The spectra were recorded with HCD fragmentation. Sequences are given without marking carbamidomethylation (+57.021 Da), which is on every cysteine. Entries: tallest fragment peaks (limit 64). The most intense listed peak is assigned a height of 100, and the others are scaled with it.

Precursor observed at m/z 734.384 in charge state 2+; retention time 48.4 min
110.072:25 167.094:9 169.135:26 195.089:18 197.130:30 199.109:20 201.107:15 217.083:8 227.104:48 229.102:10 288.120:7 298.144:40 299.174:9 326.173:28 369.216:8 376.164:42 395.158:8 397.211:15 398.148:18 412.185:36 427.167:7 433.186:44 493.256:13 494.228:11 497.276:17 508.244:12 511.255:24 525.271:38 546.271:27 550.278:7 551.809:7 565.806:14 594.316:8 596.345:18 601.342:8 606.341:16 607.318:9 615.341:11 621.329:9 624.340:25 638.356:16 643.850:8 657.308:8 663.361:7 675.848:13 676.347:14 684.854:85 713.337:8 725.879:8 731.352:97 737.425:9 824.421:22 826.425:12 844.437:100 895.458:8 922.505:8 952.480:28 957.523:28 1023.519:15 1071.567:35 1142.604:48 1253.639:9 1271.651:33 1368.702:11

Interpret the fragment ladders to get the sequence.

Neutral precursor mass: 1466.753 Da, from m/z 734.384 at charge 2+.

y-ion ladder, read starting at the C-terminus, from H2O plus a proton (19.018):
y(n) 376.164: +357.146 = an unassigned stretch
y(n) 433.186: +57.022 = G
y(n) 546.271: +113.085 = L/I
y(n) 731.352: +185.081 = possibly A + N, or G + Q
y(n) 844.437: +113.085 = L/I
y(n) 957.523: +113.086 = L/I
y(n) 1071.567: +114.044 = N
y(n) 1142.604: +71.037 = A
y(n) 1271.651: +129.047 = E
y(n) 1368.702: +97.051 = P
Gap from the last y ion to MH+: 99.06 = V

b ions: N-terminus first, starting mass one proton (1.007):
b2 197.130: +196.123 = possibly P + V
b3 326.173: +129.043 = E
b4 397.211: +71.038 = A
b5 511.255: +114.044 = N
b6 624.340: +113.085 = L/I
b7 737.425: +113.085 = L/I
b9 922.505: +185.080 = possibly A + N, or G + Q

These steps get as far as VPEANLL<gap 185.080>LG<gap 357.146>, leaving the gaps open. Leu and Ile weigh the same, so both are written L.

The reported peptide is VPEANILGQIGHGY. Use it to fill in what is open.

185.080 Da is GQ, whose residues add up to 185.080.
357.146 Da is HGY, whose residues add up to 357.144.
Whole peptide: calculated 1466.752 Da, measured 1466.753.

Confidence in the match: 99%
Fragment assignments: 110.072 imm H; 167.094 int. GH-CO; 169.135 a2; 195.089 int. GH; 197.130 b2; 199.109 int. PE-CO; 227.104 int. PE; 298.144 int. PEA; 299.174 int. ANI; 326.173 b3; 369.216 a4; 376.164 y3; 397.211 b4; 412.185 int. PEAN; 433.186 y4; 494.228 b5-NH3; 511.255 b5; 525.271 int. PEANI; 546.271 y5; 596.345 a6; 607.318 b6-NH3; 615.341 b12++; 624.340 b6; 638.356 int. PEANIL; 643.850 b13++; 657.308 y6-NH3; 675.848 y13-H2O++; 676.347 y13-NH3++; 684.854 y13++; 725.879 precursor-NH3++; 731.352 y7; 737.425 b7; 844.437 y8; 922.505 b9; 957.523 y9; 1071.567 y10; 1142.604 y11; 1253.639 y12-H2O; 1271.651 y12; 1368.702 y13